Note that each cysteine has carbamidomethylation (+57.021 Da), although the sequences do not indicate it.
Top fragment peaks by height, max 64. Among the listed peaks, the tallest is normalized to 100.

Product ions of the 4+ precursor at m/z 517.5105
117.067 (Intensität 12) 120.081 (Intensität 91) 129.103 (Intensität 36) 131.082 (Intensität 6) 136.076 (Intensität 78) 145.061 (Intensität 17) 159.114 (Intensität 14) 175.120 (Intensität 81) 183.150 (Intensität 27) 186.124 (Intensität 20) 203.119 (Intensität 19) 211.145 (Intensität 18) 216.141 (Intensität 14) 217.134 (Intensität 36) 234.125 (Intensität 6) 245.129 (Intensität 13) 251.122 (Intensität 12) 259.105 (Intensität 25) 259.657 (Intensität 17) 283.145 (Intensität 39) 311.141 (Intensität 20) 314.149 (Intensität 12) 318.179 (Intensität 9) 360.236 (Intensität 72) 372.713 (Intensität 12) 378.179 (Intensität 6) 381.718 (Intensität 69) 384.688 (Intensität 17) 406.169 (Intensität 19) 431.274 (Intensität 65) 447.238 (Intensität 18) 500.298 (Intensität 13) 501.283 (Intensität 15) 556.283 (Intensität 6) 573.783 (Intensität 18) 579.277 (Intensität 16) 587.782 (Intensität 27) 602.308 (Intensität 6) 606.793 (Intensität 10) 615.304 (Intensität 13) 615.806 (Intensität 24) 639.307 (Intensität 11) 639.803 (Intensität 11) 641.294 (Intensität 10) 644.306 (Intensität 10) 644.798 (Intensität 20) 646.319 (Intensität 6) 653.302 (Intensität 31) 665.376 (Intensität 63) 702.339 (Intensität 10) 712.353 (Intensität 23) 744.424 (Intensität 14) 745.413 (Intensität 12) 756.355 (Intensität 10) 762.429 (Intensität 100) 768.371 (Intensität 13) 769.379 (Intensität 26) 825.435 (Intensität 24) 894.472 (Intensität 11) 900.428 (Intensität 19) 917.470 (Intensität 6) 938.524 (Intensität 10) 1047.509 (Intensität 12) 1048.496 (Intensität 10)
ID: SGNFKKSDYFMPFSAGKR
Chance of being right: 99%
PTMs: none; Molecular formula: C94H139N25O26S; Theoretical neutral mass: 2066.0044 Da; Explained intensity: 66%; Organism: Homo sapiens; Observed mass: 2066.013 Da
Fragment matches: {"y1": 175.120, "y3": 360.236, "y4": 431.274, "y4++": 216.141, "y5++": 259.657, "y6": 665.376, "y7": 762.429, "y7++": 381.718, "y8++": 447.238, "y10++": 602.308, "b2": 145.061, "b3": 259.105, "b4": 406.169, "b10++": 587.782, "b11++": 653.302, "y5-H2O": 500.298, "y5-NH3": 501.283, "y7-H2O": 744.424, "y7-H2O++": 372.713, "a2": 117.067, "a4": 378.179, "internal GK": 186.124, "internal PF-CO": 217.134, "internal PF": 245.129, "internal YF-CO": 283.145, "internal YF": 311.141, "immonium F": 120.081, "immonium Y": 136.076}

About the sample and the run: The sample was obtained from Homo sapiens. Proteins were proteolysed with trypsin. Fragmentation: HCD.